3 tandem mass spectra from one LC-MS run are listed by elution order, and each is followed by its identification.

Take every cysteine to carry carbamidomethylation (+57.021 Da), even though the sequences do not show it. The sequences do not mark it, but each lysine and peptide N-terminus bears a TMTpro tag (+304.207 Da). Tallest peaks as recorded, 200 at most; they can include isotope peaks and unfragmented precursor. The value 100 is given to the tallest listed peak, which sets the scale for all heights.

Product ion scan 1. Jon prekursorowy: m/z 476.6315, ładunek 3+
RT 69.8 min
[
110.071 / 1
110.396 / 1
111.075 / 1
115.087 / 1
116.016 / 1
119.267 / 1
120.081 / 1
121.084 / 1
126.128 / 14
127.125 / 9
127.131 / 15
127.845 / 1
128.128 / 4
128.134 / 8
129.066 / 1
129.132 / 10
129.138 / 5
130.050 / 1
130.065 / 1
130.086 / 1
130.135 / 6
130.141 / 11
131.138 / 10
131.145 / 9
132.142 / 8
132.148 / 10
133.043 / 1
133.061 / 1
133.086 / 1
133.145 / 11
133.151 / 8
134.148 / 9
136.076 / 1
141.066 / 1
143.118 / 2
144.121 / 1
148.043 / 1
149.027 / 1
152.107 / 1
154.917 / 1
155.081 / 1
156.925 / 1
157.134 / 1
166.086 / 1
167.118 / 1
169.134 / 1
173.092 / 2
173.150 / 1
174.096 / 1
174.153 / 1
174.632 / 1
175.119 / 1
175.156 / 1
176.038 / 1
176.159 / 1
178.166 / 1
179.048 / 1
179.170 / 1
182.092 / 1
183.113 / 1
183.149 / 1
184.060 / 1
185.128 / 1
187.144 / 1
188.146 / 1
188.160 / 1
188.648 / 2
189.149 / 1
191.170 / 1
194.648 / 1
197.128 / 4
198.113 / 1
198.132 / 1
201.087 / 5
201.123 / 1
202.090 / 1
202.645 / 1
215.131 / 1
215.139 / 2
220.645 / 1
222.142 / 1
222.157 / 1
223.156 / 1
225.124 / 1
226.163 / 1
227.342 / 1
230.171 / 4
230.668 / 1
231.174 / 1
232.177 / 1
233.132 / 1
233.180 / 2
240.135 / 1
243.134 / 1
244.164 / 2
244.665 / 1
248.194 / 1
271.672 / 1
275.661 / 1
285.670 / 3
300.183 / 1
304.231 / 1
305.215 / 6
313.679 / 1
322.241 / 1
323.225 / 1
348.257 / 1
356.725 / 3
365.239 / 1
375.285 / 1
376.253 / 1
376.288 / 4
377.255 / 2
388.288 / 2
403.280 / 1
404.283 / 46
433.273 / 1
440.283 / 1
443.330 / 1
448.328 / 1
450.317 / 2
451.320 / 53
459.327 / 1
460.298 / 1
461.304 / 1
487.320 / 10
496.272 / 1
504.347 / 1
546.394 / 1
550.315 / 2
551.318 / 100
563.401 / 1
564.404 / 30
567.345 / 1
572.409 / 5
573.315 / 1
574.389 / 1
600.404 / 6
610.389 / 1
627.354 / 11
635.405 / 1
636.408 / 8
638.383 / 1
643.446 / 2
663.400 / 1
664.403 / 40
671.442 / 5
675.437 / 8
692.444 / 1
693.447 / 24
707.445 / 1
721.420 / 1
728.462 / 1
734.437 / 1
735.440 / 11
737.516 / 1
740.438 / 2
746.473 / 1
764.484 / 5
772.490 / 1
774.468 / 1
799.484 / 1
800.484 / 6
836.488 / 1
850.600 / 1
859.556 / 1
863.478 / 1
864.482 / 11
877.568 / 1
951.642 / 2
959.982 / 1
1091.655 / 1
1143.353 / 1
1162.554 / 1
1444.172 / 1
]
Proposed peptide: VM(+15.99)LAELK 0.99
PTMs: oxidation on M2
Elemental formula: C52[13C]14H116N10[15N]4O17S
Explained intensity: 85%
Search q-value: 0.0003
Annotated peaks: 451.320 [y1] | 226.163 [y1^2] | 564.404 [y2] | 693.447 [y3] | 764.484 [y4] | 877.568 [y5] | 404.283 [b1] | 551.318 [b2] | 664.403 [b3] | 735.440 [b4] | 864.482 [b5] | 546.394 [y2-H2O] | 675.437 [y3-H2O] | 746.473 [y4-H2O] | 859.556 [y5-H2O] | 487.320 [b2-CH4SO] | 600.404 [b3-CH4SO] | 671.442 [b4-CH4SO] | 800.484 [b5-CH4SO] | 376.288 [a1] | 636.408 [a3] | 707.445 [a4] | 836.488 [a5] | 157.134 [int. LA-CO] | 173.092 [int. AE-CO] | 185.128 [int. LA] | 201.087 [int. AE] | 215.139 [int. EL-CO] | 225.124 [int. EL-H2O] | 243.134 [int. EL] | 305.215 [whole tag] | 126.128 [reporter ion] | 127.125 [reporter ion] | 127.131 [reporter ion] | 128.128 [reporter ion] | 128.134 [reporter ion] | 129.132 [reporter ion] | 129.138 [reporter ion] | 130.135 [reporter ion] | 130.141 [reporter ion] | 131.138 [reporter ion] | 131.145 [reporter ion] | 132.142 [reporter ion] | 132.148 [reporter ion] | 133.145 [reporter ion] | 133.151 [reporter ion] | 134.148 [reporter ion] | 174.096 [int. AE-CO iso1] | 202.090 [int. AE iso1]

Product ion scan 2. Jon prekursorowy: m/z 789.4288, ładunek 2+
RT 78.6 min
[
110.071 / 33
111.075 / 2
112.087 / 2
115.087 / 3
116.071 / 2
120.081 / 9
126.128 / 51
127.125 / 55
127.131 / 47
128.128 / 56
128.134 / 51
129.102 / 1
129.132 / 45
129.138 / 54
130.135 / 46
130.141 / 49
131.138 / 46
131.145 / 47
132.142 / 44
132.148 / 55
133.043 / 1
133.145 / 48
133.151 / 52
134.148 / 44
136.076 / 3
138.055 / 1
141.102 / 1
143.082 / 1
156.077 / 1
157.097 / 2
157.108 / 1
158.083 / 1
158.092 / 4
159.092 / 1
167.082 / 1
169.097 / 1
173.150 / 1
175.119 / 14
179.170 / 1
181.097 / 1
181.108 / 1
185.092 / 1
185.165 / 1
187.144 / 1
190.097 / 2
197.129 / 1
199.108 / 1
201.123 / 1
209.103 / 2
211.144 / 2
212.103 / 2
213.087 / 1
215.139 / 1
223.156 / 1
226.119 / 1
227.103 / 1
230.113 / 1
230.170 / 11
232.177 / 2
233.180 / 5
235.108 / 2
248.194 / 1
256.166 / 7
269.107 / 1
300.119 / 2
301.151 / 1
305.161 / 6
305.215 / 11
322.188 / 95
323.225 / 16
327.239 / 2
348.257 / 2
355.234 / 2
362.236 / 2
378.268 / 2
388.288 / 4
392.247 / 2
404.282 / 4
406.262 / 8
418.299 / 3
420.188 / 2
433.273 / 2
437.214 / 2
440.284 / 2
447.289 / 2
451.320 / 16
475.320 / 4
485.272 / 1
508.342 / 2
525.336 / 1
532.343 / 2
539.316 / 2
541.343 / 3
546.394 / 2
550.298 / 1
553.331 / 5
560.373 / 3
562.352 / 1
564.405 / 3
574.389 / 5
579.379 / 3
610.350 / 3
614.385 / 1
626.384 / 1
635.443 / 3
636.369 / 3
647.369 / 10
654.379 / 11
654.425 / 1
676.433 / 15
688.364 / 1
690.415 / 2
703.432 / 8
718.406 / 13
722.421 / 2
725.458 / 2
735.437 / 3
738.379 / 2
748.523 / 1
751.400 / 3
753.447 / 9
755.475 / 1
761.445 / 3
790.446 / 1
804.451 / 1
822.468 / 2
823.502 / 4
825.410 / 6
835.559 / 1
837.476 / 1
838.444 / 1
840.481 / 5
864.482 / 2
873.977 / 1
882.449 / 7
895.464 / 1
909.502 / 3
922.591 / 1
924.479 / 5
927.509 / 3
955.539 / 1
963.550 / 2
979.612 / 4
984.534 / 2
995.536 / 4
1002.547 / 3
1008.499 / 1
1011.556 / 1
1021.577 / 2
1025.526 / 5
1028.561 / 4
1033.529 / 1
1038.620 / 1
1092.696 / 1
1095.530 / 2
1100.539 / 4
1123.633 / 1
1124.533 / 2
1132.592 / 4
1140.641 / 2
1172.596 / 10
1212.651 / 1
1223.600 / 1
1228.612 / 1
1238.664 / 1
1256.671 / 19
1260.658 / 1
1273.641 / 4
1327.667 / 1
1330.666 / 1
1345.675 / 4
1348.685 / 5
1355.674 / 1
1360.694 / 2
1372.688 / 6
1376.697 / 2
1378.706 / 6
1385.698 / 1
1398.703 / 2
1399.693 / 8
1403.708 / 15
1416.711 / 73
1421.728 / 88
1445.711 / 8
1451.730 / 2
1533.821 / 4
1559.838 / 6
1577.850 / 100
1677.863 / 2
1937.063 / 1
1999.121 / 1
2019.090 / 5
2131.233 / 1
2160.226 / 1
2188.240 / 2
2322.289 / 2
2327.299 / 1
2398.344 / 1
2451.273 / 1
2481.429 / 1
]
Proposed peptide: TFTVSSTLDFR 0.99
PTMs: only the fixed ones
Elemental formula: C65[13C]7H113N15[15N]2O22
Explained intensity: 66%
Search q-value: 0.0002
Annotated peaks: 175.119 [y1] | 322.188 [y2] | 437.214 [y3] | 550.298 [y4] | 738.379 [y6] | 825.410 [y7] | 924.479 [y8] | 1025.526 [y9] | 1172.596 [y10] | 406.262 [b1] | 553.331 [b2] | 654.379 [b3] | 753.447 [b4] | 840.481 [b5] | 927.509 [b6] | 1028.561 [b7] | 1256.671 [b9] | 157.108 [y1-H2O] | 158.092 [y1-NH3] | 305.161 [y2-NH3] | 420.188 [y3-NH3] | 1008.499 [y9-NH3] | 636.369 [b3-H2O] | 735.437 [b4-H2O] | 822.468 [b5-H2O] | 909.502 [b6-H2O] | 1123.633 [b8-H2O] | 1238.664 [b9-H2O] | 378.268 [a1] | 525.336 [a2] | 626.384 [a3] | 1577.850 [parent] | 112.087 [immonium R-NH3] | 120.081 [immonium F] | 305.215 [whole tag] | 126.128 [reporter ion] | 127.125 [reporter ion] | 127.131 [reporter ion] | 128.128 [reporter ion] | 128.134 [reporter ion] | 129.132 [reporter ion] | 129.138 [reporter ion] | 130.135 [reporter ion] | 130.141 [reporter ion] | 131.138 [reporter ion] | 131.145 [reporter ion] | 132.142 [reporter ion] | 132.148 [reporter ion] | 133.145 [reporter ion] | 133.151 [reporter ion] | 134.148 [reporter ion]

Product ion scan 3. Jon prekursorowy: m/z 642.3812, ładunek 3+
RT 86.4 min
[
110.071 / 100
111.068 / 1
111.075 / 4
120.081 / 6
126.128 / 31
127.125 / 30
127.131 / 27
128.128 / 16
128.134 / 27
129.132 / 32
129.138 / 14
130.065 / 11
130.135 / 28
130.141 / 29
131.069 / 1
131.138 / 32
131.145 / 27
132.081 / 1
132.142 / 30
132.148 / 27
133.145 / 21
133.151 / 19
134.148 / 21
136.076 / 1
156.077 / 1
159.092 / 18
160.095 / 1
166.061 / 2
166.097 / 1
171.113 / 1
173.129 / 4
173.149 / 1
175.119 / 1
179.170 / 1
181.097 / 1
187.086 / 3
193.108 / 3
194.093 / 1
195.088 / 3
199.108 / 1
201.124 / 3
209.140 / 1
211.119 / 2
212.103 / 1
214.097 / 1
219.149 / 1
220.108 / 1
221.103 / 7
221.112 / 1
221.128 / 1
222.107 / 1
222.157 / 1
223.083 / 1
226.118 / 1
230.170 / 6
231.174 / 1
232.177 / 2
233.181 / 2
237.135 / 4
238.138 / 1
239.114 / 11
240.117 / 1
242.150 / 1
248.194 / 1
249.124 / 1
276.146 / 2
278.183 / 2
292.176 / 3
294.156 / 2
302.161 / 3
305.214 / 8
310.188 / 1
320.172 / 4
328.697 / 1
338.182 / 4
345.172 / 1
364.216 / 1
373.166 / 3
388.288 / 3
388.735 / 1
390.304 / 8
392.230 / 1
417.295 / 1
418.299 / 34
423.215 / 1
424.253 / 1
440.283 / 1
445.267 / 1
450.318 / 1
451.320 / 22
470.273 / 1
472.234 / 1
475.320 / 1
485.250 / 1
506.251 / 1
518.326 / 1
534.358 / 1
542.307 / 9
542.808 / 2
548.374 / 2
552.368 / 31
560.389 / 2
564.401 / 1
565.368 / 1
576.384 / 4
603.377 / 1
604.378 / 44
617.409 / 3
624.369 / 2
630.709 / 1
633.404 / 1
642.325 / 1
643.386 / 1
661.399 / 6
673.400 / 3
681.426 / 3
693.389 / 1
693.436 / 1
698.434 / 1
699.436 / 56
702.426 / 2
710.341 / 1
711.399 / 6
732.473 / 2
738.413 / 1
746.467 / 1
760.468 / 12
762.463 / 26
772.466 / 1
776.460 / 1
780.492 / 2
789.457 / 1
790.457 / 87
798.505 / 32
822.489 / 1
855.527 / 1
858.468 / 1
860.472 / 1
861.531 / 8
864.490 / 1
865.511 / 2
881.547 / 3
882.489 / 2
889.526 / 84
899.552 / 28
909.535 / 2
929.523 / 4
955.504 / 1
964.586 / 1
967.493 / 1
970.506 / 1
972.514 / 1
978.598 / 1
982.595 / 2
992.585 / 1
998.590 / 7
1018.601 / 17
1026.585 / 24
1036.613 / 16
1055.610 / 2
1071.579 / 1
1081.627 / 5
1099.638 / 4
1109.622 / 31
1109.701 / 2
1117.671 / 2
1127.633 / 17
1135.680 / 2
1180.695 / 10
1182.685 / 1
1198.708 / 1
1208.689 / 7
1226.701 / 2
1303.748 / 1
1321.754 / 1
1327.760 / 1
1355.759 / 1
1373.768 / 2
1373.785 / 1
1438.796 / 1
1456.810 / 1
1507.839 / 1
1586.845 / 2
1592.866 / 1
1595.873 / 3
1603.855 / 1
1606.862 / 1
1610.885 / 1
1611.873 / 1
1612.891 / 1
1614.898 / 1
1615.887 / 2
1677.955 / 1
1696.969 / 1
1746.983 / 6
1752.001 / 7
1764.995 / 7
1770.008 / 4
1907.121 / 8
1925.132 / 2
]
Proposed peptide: IWWVHTVFTK 0.99
PTMs: only the fixed ones
Elemental formula: C83[13C]14H143N17[15N]4O19
Explained intensity: 84%
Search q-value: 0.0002
Annotated peaks: 451.320 [y1] | 552.368 [y2] | 699.436 [y3] | 798.505 [y4] | 899.552 [y5] | 1036.613 [y6] | 1135.680 [y7] | 1321.754 [y8] | 1507.839 [y9] | 418.299 [b1] | 604.378 [b2] | 790.457 [b3] | 889.526 [b4] | 1026.585 [b5] | 1127.633 [b6] | 1226.701 [b7] | 1373.768 [b8] | 534.358 [y2-H2O] | 681.426 [y3-H2O] | 780.492 [y4-H2O] | 881.547 [y5-H2O] | 1018.601 [y6-H2O] | 1117.671 [y7-H2O] | 1303.748 [y8-H2O] | 1109.622 [b6-H2O] | 1208.689 [b7-H2O] | 1355.759 [b8-H2O] | 1456.810 [b9-H2O] | 390.304 [a1] | 576.384 [a2] | 762.463 [a3] | 861.531 [a4] | 998.590 [a5] | 1099.638 [a6] | 1198.708 [a7] | 1925.132 [parent] | 173.129 [int. TV-CO] | 201.124 [int. TV] | 209.140 [int. VH-CO] | 211.119 [int. HT-CO] | 221.103 [int. HT-H2O] | 221.128 [int. FT-CO] | 237.135 [int. VH] | 239.114 [int. HT] | 249.124 [int. FT] | 320.172 [int. VHT-H2O] | 338.182 [int. VHT] | 345.172 [int. WW-CO] | 373.166 [int. WW] | 423.215 [int. WVH] | 472.234 [int. WWV] | 485.250 [int. HTVF] | 110.071 [immonium H] | 120.081 [immonium F] | 159.092 [immonium W] | 305.214 [whole tag] | 126.128 [reporter ion] | 127.125 [reporter ion] | 127.131 [reporter ion] | 128.128 [reporter ion] | 128.134 [reporter ion] | 129.132 [reporter ion] | 129.138 [reporter ion] | 130.135 [reporter ion] | 130.141 [reporter ion] | 131.138 [reporter ion] | 131.145 [reporter ion] | 132.142 [reporter ion] | 132.148 [reporter ion] | 133.145 [reporter ion] | 133.151 [reporter ion] | 134.148 [reporter ion] | 111.075 [immonium H iso1] | 160.095 [immonium W iso1] | 222.107 [int. HT-H2O iso1] | 238.138 [int. VH iso1] | 240.117 [int. HT iso1]

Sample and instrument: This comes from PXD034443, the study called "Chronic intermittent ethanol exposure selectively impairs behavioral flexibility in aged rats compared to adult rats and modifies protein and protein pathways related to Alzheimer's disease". The biological source of the sample is Rattus norvegicus. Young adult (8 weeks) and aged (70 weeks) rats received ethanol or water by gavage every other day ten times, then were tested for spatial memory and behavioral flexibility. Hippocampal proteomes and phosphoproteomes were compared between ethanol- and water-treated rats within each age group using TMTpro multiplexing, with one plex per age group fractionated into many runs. Sample details: material: hippocampus; time: young adult (8 weeks old at start); tmt mix: ethanol gavage and water gavage rats; fraction: 10. The proteins were cleaved with trypsin. The instrument in this experiment was Q Exactive HF.